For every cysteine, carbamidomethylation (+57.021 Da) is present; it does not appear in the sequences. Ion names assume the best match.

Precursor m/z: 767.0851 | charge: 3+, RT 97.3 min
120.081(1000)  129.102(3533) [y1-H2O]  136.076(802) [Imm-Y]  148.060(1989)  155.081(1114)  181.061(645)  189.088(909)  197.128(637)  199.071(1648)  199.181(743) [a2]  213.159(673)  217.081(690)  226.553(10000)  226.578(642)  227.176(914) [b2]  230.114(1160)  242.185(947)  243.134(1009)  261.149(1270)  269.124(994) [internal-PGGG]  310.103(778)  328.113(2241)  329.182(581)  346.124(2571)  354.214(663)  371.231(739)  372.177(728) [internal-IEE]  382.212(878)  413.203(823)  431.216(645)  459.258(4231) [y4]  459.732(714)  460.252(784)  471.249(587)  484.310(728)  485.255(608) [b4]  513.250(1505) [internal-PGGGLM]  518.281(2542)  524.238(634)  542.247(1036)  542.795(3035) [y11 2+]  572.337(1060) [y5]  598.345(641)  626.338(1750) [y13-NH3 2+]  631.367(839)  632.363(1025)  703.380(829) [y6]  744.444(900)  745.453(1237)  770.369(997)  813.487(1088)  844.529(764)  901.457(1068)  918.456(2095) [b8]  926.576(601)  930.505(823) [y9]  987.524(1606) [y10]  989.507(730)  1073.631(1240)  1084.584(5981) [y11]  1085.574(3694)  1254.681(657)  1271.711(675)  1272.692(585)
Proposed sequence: IIEEVYNGLAIPGGGLMLPTNK
Estimated confidence: highly likely
Other candidates: none
Mods: none | Chemical formula: C104H171N25O31S | Mass error: +1.8 ppm | Cleavages seen: 9 of 21 | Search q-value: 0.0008 | Protein: ABC transporter substrate-binding protein (CBS1_02645, A0ABX5QQT9) | Residues: 349-370 | Protein's organism: Fervidobacterium changbaicum | Measured neutral mass: 2298.233 Da

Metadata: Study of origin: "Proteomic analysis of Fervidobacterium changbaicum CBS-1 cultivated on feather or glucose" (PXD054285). Sampled organism(s): Fervidobacterium changbaicum. The sample: strain: CBS-1; genome: CP026721. Proteins were digested with trypsin. Instrument used: Orbitrap Exploris 480.